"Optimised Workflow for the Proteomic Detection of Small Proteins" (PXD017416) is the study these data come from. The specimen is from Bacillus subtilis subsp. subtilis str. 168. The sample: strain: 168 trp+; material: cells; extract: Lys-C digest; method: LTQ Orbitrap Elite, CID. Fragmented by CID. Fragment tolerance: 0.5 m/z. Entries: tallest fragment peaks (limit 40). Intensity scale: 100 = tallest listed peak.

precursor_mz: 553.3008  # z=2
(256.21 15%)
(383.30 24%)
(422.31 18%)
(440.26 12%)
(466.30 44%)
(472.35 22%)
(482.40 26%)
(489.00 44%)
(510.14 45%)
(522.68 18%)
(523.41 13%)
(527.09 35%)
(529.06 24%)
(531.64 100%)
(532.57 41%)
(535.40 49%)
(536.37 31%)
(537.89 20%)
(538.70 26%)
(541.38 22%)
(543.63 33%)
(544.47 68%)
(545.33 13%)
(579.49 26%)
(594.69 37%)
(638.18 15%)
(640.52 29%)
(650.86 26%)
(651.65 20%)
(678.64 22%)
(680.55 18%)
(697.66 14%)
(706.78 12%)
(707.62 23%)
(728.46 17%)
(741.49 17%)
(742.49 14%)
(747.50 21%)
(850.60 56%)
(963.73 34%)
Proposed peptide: [Carbamyl]-VLGDVITMSK
Assignment confidence: 75%
Precursor neutral mass: 1104.587 Da
Fragment annotation: 256.21 (b2+) | 466.30 (y4+) | 482.40 (y9++) | 544.47 (prec-H2O++) | 579.49 (y5+) | 640.52 (b6+) | 678.64 (y6+) | 741.49 (b7+) | 850.60 (y8+) | 963.73 (y9+)